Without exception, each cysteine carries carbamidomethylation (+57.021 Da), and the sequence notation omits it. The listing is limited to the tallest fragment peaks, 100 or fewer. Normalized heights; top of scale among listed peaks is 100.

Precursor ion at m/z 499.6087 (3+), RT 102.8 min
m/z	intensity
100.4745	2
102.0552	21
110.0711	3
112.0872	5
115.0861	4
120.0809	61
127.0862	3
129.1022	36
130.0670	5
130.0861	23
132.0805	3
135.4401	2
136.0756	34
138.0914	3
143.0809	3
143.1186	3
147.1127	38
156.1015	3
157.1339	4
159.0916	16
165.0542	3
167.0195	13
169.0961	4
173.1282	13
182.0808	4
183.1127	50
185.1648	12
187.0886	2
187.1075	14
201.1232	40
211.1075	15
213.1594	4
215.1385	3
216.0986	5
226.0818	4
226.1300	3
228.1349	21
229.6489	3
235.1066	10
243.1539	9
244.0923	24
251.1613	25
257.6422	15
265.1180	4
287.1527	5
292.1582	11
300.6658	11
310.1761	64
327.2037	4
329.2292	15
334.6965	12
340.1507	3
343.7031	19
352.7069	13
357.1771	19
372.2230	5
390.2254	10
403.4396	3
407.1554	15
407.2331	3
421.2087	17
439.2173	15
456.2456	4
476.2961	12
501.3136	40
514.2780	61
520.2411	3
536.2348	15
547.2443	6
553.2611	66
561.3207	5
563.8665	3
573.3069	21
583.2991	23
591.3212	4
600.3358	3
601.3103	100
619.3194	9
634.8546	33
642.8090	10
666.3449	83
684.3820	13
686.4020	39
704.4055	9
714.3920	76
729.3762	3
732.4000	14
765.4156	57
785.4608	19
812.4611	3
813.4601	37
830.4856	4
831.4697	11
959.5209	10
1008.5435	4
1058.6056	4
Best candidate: EVFRSIVLNEYK
Estimated probability: 99%
Could also be: -
PTMs: none; Molecular formula: C69H109N17O20; Precursor mass error: +0.5 ppm; Bonds covered: 10 of 11; Neutral mass: 1495.804 Da; Order not shown by the fragments: R4-S5
Assignments: 102.0552 a1, 112.0872 R-NH3 immonium, 120.0809 F immonium, 129.1022 y1-H2O, 130.0861 y1-NH3, 136.0756 Y immonium, 147.1127 y1, 185.1648 int. IV-CO, 201.1232 a2, 211.1075 b2-H2O, 213.1594 int. IV, 216.0986 int. NE-CO, 226.0818 int. NE-H2O, 228.1349 int. LN, 244.0923 int. NE, 257.6422 b4-H2O^2, 310.1761 y2, 327.2037 int. VLN, 357.1771 int. LNE, 407.1554 int. NEY, 407.2331 b7-H2O^2, 421.2087 y3-H2O, 439.2173 y3, 456.2456 int. VLNE, 514.2780 b4-H2O, 520.2411 int. LNEY, 536.2348 y4-NH3, 553.2611 y4, 561.3207 y9^2, 591.3212 a5, 601.3103 b5-H2O, 619.3194 b5, 634.8546 y10^2, 666.3449 y5, 684.3820 y11^2, 704.4055 a6, 714.3920 b6-H2O, 732.4000 b6, 765.4156 y6, 813.4601 b7-H2O, 831.4697 b7, 1058.6056 b9

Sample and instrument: The specimen is from Homo sapiens. Enzyme: trypsin. Tandem mass spectra were obtained by HCD.